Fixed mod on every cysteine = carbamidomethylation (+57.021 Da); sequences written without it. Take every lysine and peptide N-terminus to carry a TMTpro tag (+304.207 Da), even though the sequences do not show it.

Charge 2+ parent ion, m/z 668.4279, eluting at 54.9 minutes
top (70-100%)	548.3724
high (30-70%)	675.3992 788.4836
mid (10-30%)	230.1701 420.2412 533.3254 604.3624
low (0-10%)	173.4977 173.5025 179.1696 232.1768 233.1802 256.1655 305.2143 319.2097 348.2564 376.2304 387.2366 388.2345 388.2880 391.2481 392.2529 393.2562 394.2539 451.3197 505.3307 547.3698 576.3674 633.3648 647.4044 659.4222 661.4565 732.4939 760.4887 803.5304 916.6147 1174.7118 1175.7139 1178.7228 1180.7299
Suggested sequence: DLAAIPK, fairly confident, 90% / DLAALPK, doubtful, 5%
These differ only by I and L, which have the same mass.
Chemical formula: C49[13C]14H108N10[15N]4O16; Calculated monoisotopic mass: 1334.8419 Da; Explained intensity: 84%; Neutral mass: 1334.841 Da; Stretches of unproven order: none
Assignments (first sequence): 451.3197 [y1 +K] | 548.3724 [y2 +P] | 661.4565 [y3 +I] | 732.4939 [y4 +A] | 803.5304 [y5 +A] | 916.6147 [y6 +L] | 420.2412 [b1 +D] | 533.3254 [b2 +L] | 604.3624 [b3 +A] | 675.3992 [b4 +A] | 788.4836 [b5 +I] | 505.3307 [a2] | 576.3674 [a3] | 647.4044 [a4] | 760.4887 [a5] | 659.4222 [precursor-H2O²⁺] | 256.1655 [int. LAA] | 305.2143 [intact tag]

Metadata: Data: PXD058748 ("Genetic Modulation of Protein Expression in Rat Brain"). Organism of origin: Rattus norvegicus. The sample: material: whole brain. Protease used: trypsin. Instrument: Orbitrap Fusion, HCD.